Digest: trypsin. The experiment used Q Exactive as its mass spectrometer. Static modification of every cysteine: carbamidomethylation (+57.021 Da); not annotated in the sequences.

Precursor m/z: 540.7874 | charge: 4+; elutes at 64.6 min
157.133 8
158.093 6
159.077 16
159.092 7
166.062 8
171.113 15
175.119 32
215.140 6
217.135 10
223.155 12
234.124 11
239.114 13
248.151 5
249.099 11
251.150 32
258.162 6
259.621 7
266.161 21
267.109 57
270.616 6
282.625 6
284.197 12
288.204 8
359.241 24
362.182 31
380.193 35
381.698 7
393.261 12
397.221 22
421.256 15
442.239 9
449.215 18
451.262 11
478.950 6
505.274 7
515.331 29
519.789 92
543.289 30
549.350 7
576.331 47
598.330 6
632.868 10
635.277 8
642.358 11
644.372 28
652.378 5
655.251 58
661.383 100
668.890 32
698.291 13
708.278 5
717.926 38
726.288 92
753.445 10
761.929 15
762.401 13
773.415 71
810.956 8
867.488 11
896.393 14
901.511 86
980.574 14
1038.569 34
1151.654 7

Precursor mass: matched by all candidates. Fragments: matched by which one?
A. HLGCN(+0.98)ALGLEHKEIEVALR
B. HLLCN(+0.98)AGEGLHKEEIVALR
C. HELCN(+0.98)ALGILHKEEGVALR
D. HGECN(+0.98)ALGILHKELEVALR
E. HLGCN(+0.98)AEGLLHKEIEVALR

Selected: C, HELCN(+0.98)ALGILHKEEGVALR. Matches (b and y ions) = 5 for A, 6 for B, 24 for C, 3 for D and 4 for E.

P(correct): 0.99
Annotation:
158.093	y(1)-NH3
171.113	internal-LG
175.119	y(1)
223.155	internal-LH-CO
239.114	a(2)
249.099	b(2)-H2O
251.150	internal-LH
266.161	internal-HK
267.109	b(2)
270.616	b(4)++
284.197	internal-LGI
288.204	y(2)
359.241	y(3)
362.182	b(3)-H2O
380.193	b(3)
421.256	internal-GILH
451.262	y(8)++
478.950	y(13)+++
515.331	y(5)
519.789	y(9)++
576.331	y(10)++
632.868	y(11)++
644.372	y(6)
652.378	y(12)-H2O++
655.251	b(5)
661.383	y(12)++
698.291	a(6)
708.278	b(6)-H2O
717.926	y(13)++
726.288	b(6)
753.445	y(14)++
773.415	y(7)
810.956	y(15)++
896.393	b(8)
901.511	y(8)
1038.569	y(9)
1151.654	y(10)